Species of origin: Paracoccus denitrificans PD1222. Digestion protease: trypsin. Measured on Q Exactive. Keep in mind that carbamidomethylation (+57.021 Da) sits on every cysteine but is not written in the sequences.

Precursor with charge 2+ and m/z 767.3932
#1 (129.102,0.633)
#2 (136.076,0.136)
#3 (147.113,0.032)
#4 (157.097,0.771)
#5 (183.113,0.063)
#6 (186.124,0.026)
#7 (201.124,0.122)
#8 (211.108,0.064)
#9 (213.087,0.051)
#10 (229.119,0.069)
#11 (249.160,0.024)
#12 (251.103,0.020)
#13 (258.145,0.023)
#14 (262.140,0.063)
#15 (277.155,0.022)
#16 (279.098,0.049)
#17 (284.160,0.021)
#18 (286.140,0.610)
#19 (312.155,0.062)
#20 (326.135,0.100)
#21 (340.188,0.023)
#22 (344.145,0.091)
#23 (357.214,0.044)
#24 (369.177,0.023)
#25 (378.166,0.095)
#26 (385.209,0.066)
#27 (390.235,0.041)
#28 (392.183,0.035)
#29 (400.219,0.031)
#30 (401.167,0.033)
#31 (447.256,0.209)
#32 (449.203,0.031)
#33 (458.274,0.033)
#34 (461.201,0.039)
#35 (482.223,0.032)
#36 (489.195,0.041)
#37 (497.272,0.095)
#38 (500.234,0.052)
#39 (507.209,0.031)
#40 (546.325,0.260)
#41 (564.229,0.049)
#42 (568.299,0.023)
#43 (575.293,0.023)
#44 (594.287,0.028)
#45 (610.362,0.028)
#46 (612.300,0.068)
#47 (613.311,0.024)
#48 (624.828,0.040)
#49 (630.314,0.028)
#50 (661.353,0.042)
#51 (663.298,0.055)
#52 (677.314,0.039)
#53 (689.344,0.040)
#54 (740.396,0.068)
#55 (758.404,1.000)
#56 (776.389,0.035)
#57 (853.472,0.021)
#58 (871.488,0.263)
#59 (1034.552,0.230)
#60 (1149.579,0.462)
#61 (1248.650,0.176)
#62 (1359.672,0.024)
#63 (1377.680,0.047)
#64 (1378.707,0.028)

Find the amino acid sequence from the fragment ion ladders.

Taking the precursor at m/z 767.3932 with its charge of 2+, we get a neutral mass of 1532.772 Da.

y ladder, starting at 19.018 for water plus a proton, read from the C-terminus:
y1 147.113: +128.095 = K
y2 262.140: +115.027 = D
y3 390.235: +128.095 = K
y4 447.256: +57.021 = G
y5 546.325: +99.069 = V
y6 661.353: +115.028 = D
y7 758.404: +97.051 = P
y8 871.488: +113.084 = L/I
y9 1034.552: +163.064 = Y
y10 1149.579: +115.027 = D
y11 1248.650: +99.071 = V
y12 1377.680: +129.030 = E
Going from the last y ion to the whole peptide (MH+): 156.10 = a gap that may be R, or G + V (this step gives no order)

In the b series, reading runs from the N-terminus and begins at a proton (1.007):
b? 157.097: +156.090 = a gap that may be R, or G + V (this step gives no order)
b? 286.140: +129.043 = E
b? 385.209: +99.069 = V
b? 500.234: +115.025 = D
b? 663.298: +163.064 = Y
b? 776.389: +113.091 = L/I

So far the sequence reads [156.090]EVDYLPDVGKDK, with masses in place of the unread parts. L = Leu or Ile.

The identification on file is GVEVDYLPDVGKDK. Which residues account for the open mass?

The gap of 156.090 is GV, calculated 156.090.
The peptide's calculated mass is 1532.772 Da.

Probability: 99%
Annotated peaks: 129.102 = a2, 136.076 = imm(Y), 147.113 = y1, 157.097 = b2, 186.124 = int(GK), 201.124 = int(VE-CO), 211.108 = int(VE-H2O), 213.087 = int(PD), 229.119 = int(VE), 249.160 = int(YL-CO), 251.103 = int(DY-CO), 258.145 = a3, 262.140 = y2, 277.155 = int(YL), 279.098 = int(DY), 286.140 = b3, 312.155 = int(PDV), 326.135 = int(EVD-H2O), 344.145 = int(EVD), 357.214 = a4, 369.177 = int(PDVG), 378.166 = int(VDY), 385.209 = b4, 390.235 = y3, 392.183 = int(DYL), 400.219 = int(DVGK), 447.256 = y4, 482.223 = b5-H2O, 497.272 = int(PDVGK), 500.234 = b5, 507.209 = int(EVDY), 546.325 = y5, 575.293 = y10²⁺, 612.300 = int(PDVGKD), 624.828 = y11²⁺, 661.353 = y6, 663.298 = b6, 689.344 = y12²⁺, 740.396 = y7-H2O, 758.404 = y7, 776.389 = b7, 853.472 = y8-H2O, 871.488 = y8, 1034.552 = y9, 1149.579 = y10, 1248.650 = y11, 1359.672 = y12-H2O, 1377.680 = y12